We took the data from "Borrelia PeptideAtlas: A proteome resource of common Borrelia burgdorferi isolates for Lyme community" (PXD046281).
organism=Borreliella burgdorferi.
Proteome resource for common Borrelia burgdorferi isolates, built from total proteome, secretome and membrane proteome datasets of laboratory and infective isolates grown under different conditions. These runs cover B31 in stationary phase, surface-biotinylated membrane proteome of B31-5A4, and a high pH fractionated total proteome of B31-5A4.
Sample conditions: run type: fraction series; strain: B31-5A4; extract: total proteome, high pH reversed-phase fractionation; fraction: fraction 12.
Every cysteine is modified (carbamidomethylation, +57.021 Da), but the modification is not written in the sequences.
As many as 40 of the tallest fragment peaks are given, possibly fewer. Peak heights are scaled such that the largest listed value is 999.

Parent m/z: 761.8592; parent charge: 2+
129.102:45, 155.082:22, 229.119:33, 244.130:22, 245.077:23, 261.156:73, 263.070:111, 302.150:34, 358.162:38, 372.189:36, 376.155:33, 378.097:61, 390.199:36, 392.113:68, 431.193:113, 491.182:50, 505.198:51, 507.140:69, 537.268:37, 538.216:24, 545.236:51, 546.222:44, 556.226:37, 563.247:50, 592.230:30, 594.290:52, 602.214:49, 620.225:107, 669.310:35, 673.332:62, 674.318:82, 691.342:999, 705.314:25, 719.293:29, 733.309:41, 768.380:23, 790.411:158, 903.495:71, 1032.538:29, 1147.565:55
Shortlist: {"LDM[Oxidation]DELVPGFENK": 0.99}
Formula: C66H103N15O24S
Monoisotopic mass: 1521.7021 Da
Precursor mass error: +1.1 ppm
Cleavages seen: 11 of 12
Residues the ladder does not order: N12-K13
Peak identities: 129.10 y(1)-H2O+, 155.08 internal PG, 229.12 b(2)+, 244.13 y(2)-NH3+, 245.08 internal DE, 261.16 y(2)+, 263.07 internal DM[Oxidation], 302.15 internal PGF, 358.16 internal DEL, 372.19 y(3)-H2O+, 376.16 b(3)+, 378.10 internal DM[Oxidation]D, 390.20 y(3)+, 392.11 internal M[Oxidation]DE, 431.19 internal PGFE, 491.18 b(4)+, 505.20 internal M[Oxidation]DEL, 507.14 internal DM[Oxidation]DE, 537.27 y(4)+, 545.24 internal PGFEN, 556.23 b(5)-CH4SO+, 592.23 a(5)+, 594.29 y(5)+, 602.21 b(5)-H2O+, 620.23 b(5)+, 669.31 b(6)-CH4SO+, 673.33 y(6)-H2O+, 674.32 y(6)-NH3+, 691.34 y(6)+, 705.31 y(12)++, 733.31 b(6)+, 768.38 b(7)-CH4SO+, 790.41 y(7)+, 903.50 y(8)+, 1032.54 y(9)+, 1147.57 y(10)+